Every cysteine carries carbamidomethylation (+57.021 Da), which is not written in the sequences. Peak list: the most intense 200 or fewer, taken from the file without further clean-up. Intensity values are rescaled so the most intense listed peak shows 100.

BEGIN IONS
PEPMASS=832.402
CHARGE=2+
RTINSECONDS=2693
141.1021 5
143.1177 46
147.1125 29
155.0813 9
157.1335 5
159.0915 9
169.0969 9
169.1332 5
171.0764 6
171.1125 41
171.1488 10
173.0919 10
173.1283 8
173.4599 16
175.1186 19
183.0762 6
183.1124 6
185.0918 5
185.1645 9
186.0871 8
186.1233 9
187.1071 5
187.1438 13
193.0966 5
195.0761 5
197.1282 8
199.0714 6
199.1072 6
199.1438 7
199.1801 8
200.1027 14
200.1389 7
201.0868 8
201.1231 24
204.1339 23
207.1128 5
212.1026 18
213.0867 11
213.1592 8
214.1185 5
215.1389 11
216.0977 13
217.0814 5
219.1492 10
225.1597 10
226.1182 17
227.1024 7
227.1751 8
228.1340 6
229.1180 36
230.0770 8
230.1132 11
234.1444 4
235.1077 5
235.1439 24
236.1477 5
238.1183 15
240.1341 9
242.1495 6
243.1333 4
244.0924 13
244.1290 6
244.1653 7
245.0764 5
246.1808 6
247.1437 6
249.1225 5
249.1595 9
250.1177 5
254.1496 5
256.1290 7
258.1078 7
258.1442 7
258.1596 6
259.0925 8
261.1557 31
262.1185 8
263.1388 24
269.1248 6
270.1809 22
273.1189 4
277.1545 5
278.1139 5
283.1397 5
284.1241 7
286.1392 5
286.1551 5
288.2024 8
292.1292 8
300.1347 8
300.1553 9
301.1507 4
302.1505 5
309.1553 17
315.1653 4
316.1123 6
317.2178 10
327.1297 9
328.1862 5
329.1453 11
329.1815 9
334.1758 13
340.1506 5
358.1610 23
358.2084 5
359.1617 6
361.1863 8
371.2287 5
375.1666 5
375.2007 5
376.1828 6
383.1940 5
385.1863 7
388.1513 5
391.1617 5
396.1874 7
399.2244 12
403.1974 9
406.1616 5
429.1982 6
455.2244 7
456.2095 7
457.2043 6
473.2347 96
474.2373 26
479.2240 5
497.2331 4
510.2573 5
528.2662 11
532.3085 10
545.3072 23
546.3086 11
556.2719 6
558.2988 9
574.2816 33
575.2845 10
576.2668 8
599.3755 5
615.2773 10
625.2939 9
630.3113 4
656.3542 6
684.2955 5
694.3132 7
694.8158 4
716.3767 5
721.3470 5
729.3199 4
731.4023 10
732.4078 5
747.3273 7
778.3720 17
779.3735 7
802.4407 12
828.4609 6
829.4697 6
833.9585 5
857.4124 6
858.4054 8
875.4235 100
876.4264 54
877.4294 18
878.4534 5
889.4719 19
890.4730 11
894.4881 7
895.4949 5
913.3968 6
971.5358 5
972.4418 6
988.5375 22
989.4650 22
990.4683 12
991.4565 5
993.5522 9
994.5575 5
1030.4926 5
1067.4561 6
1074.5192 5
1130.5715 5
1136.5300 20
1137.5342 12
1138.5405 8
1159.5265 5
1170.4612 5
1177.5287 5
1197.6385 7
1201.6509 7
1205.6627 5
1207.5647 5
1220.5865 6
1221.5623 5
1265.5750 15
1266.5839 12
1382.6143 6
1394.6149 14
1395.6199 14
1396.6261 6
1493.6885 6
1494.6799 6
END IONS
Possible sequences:
* AVVEEFNPGFTPN(+0.98)NK: 80%
* AVVEEFNPGFTPNN(+0.98)K: 15%
Localization is not certain.
Peaks accounted for, assuming the first: 875.42 y8, 473.23 y4, 876.43 y8 13C, 143.12 a2, 171.11 b2, 574.28 y5, 261.16 y2, 147.11 y1, 474.24 y4 13C, 358.16 internal VEE, 270.18 b3, 989.47 y9, 1136.53 y10, 877.43 y8 13C2, 778.37 y7, 1265.58 y11, 1394.61 y12, 1395.62 y12 13C, 1137.53 y10 13C, 1266.58 y11 13C, 990.47 y9 13C, 399.22 b4, 528.27 b5, 615.28 internal PGFTPN(+0.98), 575.28 y5 13C, 403.20 internal PGFT, 327.13 internal PN(+0.98)N, 858.41 y8-NH3, 1138.54 y10 13C2, 779.37 y7 13C, 456.21 y4-NH3, 455.22 y4-H2O, 359.16 internal VEE 13C, 1493.69 y13, 972.44 y9-NH3, 556.27 y5-H2O, 1494.68 y13 13C, 1396.63 y12 13C2, 376.18 y3, 857.41 y8-H2O, 269.12 internal NPG, 244.13 y2-NH3, 391.16 internal EFN, 371.23 a4, 328.19 internal VVE, 510.26 b5-H2O, 302.15 internal PGF, 721.35 y6, 388.15 internal EEF-H2O, 340.15 internal VEE-H2O, 406.16 internal EEF

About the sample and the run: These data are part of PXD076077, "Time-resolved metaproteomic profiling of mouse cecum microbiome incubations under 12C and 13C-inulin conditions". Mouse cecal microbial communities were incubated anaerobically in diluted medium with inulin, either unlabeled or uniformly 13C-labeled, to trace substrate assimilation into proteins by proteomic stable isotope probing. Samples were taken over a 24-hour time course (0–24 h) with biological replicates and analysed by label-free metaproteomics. The digestion used trypsin. Fragmentation by HCD; spectra measured on Orbitrap Fusion.